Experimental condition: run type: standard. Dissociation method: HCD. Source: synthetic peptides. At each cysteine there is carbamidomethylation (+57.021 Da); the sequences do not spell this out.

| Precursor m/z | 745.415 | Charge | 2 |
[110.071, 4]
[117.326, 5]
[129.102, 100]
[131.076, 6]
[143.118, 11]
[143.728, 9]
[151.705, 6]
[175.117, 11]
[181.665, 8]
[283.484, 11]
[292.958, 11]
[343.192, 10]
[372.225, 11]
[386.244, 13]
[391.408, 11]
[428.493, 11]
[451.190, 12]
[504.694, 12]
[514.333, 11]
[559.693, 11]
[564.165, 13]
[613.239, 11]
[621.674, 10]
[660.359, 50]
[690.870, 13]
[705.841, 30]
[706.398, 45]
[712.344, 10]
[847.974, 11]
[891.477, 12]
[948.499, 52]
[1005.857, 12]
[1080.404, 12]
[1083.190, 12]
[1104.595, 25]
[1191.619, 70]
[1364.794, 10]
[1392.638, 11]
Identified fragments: y1 +R at 175.12, y6 at 706.40, y8 +GQ at 891.48, y9 +G at 948.50, y11 +GV at 1104.60, y12 +S at 1191.62, y13 2+ +K at 660.36, a2 at 143.12, int VKSG at 372.23, Imm-H at 110.07
Sequence: AVKSGVGGQPSPHIR
Confidence: firm, 99%
Close rivals: n/a
Molecular formula: C64H108N22O19 | Calculated mass: 1488.8161 Da | Explained intensity: 42%